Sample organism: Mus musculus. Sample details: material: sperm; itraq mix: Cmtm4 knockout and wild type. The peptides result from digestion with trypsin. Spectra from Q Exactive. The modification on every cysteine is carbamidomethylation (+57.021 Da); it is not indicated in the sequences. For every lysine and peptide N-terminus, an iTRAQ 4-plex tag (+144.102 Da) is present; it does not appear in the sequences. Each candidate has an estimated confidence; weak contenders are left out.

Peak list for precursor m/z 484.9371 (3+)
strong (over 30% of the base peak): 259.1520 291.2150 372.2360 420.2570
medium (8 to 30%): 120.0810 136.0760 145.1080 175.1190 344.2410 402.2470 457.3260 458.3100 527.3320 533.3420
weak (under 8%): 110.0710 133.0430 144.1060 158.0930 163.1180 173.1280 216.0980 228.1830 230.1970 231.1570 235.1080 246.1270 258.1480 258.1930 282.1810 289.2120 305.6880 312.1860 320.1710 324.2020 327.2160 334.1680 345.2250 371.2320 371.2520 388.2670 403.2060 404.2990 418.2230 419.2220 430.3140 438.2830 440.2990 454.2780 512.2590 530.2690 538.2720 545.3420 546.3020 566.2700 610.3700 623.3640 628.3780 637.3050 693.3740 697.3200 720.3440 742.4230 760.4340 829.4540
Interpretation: LSLSTNCIEK (confident)
Formula: C56[13C]6H109N15[15N]2O20S; Precursor error: -0.2 ppm; Intensity explained: 33%; Bonds covered: 8 of 9; Species: Mus musculus; Observed mass: 1451.789 Da; Stretches of unproven order: T5-N6
Interpreted peaks:
133.0430,imm(C(cam))
145.1080,whole tag
230.1970,a1
258.1930,b1
291.2150,y1
327.2160,b2-H2O
345.2250,b2
402.2470,y2-H2O
420.2570,y2
430.3140,a3
440.2990,b3-H2O
458.3100,b3
527.3320,b4-H2O
533.3420,y3
545.3420,b4
628.3780,b5-H2O
693.3740,y4
742.4230,b6-H2O
760.4340,b6